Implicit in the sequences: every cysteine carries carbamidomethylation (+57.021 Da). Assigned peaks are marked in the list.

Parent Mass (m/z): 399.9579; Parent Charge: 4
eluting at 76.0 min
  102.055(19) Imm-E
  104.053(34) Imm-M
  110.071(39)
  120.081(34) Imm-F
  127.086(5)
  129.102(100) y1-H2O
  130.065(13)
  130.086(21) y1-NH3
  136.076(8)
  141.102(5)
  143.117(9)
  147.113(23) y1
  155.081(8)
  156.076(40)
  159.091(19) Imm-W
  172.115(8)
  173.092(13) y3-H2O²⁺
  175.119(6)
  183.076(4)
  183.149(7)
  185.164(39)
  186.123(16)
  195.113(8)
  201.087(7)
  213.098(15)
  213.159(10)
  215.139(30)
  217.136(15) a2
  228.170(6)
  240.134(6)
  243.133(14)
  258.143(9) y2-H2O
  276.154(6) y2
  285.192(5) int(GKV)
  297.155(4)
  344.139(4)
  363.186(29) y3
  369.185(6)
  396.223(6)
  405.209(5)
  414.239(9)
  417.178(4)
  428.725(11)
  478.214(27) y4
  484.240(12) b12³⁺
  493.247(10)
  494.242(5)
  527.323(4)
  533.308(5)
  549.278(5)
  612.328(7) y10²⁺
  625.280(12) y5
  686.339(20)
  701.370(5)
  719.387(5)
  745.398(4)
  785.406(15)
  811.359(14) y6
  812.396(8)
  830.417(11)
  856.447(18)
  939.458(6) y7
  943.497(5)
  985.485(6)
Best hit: MLEGKVKWFN(+0.98)SEK
Assignment confidence: 0.99
Mods: deamidation on N10 | Monoisotopic mass: 1595.8018 Da | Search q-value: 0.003 | From protein: Cold shock protein CspB (cspB, P32081) | Protein's organism: Bacillus subtilis | Observed mass: 1595.802 Da | Order taken from the database: M1-E3, G4-V6

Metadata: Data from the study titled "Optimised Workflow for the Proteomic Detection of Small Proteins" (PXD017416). Material from Bacillus subtilis subsp. subtilis str. 168 was analysed. It compares small protein enrichment on small-pore solid phase material, alternative proteases to trypsin (Lys-C, Arg-C, chymotrypsin) and a proteogenomic search database, and applies the protocol to cells grown under 14 conditions. Recorded for this sample: strain: 168 trp+; material: cells (intracellular proteins); extract: Lys-C digest; method: Q Exactive, HCD. Proteolysis: trypsin. Fragmentation was carried out by HCD.